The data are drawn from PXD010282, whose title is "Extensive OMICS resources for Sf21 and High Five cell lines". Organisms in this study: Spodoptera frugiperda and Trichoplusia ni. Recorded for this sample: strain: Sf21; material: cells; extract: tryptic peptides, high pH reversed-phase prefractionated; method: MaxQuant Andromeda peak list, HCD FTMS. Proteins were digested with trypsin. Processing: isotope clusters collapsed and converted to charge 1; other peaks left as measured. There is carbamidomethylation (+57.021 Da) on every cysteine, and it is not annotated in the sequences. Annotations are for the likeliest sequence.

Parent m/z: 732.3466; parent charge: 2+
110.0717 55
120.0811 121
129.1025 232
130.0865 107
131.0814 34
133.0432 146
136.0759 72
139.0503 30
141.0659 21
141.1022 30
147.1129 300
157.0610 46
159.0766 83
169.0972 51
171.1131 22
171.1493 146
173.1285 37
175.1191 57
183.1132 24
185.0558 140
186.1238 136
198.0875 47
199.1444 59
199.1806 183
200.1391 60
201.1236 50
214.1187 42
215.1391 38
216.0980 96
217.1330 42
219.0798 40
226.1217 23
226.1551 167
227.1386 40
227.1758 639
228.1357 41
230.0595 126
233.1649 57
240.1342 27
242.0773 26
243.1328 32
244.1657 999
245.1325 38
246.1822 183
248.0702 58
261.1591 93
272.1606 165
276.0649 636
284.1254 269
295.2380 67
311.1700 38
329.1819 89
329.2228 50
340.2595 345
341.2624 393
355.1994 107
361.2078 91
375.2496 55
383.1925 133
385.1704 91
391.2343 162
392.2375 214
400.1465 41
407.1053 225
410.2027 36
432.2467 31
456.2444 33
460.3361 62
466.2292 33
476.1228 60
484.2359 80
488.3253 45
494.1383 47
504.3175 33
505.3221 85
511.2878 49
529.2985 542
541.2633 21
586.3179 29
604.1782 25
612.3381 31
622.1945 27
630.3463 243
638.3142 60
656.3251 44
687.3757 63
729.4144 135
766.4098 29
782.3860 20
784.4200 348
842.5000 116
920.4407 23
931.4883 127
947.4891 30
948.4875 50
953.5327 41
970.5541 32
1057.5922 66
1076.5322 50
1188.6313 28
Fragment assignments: [(129.10, "y1-H2O"), (130.09, "y1-NH3"), (133.04, "a1"), (147.11, "y1"), (246.18, "y2"), (248.07, "a2"), (276.06, "b2"), (284.13, "internal PAD"), (311.17, "internal SQL-H2O"), (329.18, "internal SQL"), (361.21, "y3"), (383.19, "internal PADV"), (385.17, "internal TPAD"), (407.11, "b3"), (432.25, "y4"), (476.12, "b4-H2O"), (494.14, "b4"), (511.29, "y5-H2O"), (529.30, "y5"), (612.34, "y6-H2O"), (622.19, "b5"), (630.35, "y6"), (729.41, "y7"), (842.50, "y8"), (953.53, "y9-NH3"), (970.55, "y9"), (1057.59, "y10"), (1188.63, "y11")]
Sequence: CDMSQLVTPADVK
Probability: 99%
PTMs: only the fixed ones; Calculated monoisotopic mass: 1462.6796 Da; Bonds covered: 11 of 12; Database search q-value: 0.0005; Order not shown by the fragments: C1-D2